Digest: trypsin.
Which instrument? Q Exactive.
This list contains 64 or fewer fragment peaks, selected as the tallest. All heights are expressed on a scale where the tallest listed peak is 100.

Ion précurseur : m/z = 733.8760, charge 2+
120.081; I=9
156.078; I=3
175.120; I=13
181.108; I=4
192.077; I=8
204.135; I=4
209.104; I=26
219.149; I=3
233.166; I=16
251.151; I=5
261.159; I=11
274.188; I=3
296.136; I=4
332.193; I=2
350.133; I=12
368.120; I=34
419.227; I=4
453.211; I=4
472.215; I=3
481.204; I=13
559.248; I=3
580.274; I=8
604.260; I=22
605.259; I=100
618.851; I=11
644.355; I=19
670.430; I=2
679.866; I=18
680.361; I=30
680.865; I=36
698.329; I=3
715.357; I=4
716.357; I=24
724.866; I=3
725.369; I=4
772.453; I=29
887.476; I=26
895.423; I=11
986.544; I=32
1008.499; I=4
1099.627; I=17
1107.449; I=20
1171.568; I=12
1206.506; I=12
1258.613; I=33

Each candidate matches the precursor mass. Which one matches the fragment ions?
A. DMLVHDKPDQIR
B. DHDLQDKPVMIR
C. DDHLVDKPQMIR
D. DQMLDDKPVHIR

Candidate C. b and y ions with a match: 1 for A, 5 for B, 10 for C and 2 for D.

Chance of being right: 0.99
Peak identities:
175.120,y1
368.120,b3
453.211,a4
481.204,b4
580.274,b5
618.851,y10 2+
644.355,y5
724.866,prec-H2O 2+
725.369,prec-NH3 2+
772.453,y6
887.476,y7
986.544,y8
1099.627,y9
Likely co-fragmented peptide: AHSYINTYNVER, charge 2, m/z 733.86; its peaks: b2 209.104, b3 296.136, y7 895.423, y9 1171.568, y10 1258.613